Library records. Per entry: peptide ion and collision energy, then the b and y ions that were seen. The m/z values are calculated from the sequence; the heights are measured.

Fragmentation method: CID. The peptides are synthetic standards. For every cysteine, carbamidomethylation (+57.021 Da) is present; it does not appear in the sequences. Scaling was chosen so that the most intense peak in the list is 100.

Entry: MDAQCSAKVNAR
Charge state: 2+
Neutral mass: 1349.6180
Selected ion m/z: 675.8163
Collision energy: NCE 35
#MZ	norm. int.	label
246.1561	2	y2
247.0747	6	b2
318.1118	6	b3
360.1990	4	y3
446.1704	6	b4
446.6862	2	b8(2+)
453.2347	7	y8(2+)
459.2674	2	y4
517.2640	3	y9(2+)
553.2419	100	b10(2+)
587.3624	17	y5
588.7604	5	b11(2+)
606.2010	5	b5
610.2960	16	y11(2+)
658.3995	29	y6
745.4315	20	y7
764.2702	3	b7
905.4622	38	y8
1033.5208	5	y9
1104.5579	4	y10
1105.4764	1	b10
//

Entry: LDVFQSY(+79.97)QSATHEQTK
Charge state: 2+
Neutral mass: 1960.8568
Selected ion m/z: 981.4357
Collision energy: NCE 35
#MZ	norm. int.	label
328.1867	7	b3
376.2191	11	y3
451.2223	3	y8(2+)
475.2551	7	b4
505.2617	19	y4
515.2516	3	y9(2+)
603.3137	12	b5
636.7665	1	y10(2+)
642.3206	44	y5
680.2825	13	y11(2+)
690.3457	8	b6
729.3085	2	b12(2+)
743.3682	56	y6
744.3118	24	y12(2+)
793.8298	12	b13(2+)
814.4053	39	y7
817.8459	76	y13(2+)
857.8591	27	b14(2+)
867.3802	100	y14(2+)
901.4374	54	y8
908.3829	19	b15(2+)
924.8936	17	y15(2+)
933.3754	35	b7
1029.4960	35	y9
1061.4340	12	b8
1148.4659	10	b9
1219.5031	7	b10
1272.5256	40	y10
1320.5508	6	b11
1359.5576	97	y11
1457.6097	20	b12
1487.6162	3	y12
1586.6522	21	b13
1634.6847	7	y13
1714.7108	17	b14
1815.7585	1	b15
//

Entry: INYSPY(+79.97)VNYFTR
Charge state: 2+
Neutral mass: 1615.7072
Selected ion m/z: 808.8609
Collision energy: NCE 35
#MZ	norm. int.	label
228.1343	1	b2
391.1976	9	b3
423.2350	4	y3
478.2296	18	b4
570.2497	29	y8(2+)
586.2984	2	y4
613.7657	8	y9(2+)
695.2974	24	y10(2+)
700.3413	4	y5
752.3188	4	y11(2+)
799.4097	33	y6
917.3804	1	b7
1031.4233	3	b8
1042.4393	1	y7
1139.4922	100	y8
1194.4867	2	b9
1226.5242	27	y9
1389.5875	4	y10
//

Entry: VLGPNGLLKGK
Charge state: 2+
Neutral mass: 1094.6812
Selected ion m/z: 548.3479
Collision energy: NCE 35
#MZ	norm. int.	label
204.1343	3	y2
213.1598	7	b2
270.1812	4	b3
365.2345	1	y7(2+)
413.7609	21	y8(2+)
442.2716	100	y9(2+)
446.7844	10	b9(2+)
498.8137	19	y10(2+)
538.2984	9	b6
651.3824	2	b7
729.4617	4	y7
764.4665	1	b8
826.5145	11	y8
883.5359	37	y9
892.5615	7	b9
949.5829	2	b10
//

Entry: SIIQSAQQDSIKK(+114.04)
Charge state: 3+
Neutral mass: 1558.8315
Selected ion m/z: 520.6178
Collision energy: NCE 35
#MZ	norm. int.	label
201.1234	6	b2
314.2074	2	b3
442.2660	1	b4
502.3347	2	y3
559.7936	5	y9(2+)
589.3668	1	y4
623.8229	11	y10(2+)
680.3650	100	y11(2+)
704.3937	1	y5
//

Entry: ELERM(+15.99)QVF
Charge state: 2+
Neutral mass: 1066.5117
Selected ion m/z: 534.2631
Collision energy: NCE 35
#MZ	norm. int.	label
166.0863	16	y1
243.1339	4	b2
265.1547	7	y2
338.1602	11	b5(2+)
372.1765	1	b3
393.2133	22	y3
402.1895	8	b6(2+)
413.1998	1	y6(2+)
451.7237	100	b7(2+)
469.7419	2	y7(2+)
528.2776	1	b4
675.3130	2	b5
696.3497	6	y5
803.3716	11	b6
825.3923	7	y6
902.4400	24	b7
//

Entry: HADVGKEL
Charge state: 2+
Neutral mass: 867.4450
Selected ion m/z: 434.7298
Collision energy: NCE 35
#MZ	norm. int.	label
132.1019	2	y1
209.1033	32	b2
212.1030	3	b4(2+)
261.1445	9	y2
304.6612	8	b6(2+)
324.1302	33	b3
369.1825	100	b7(2+)
389.2395	3	y3
423.1987	21	b4
446.2609	5	y4
480.2201	30	b5
545.3293	29	y5
608.3151	67	b6
660.3563	34	y6
731.3934	17	y7
737.3577	2	b7
//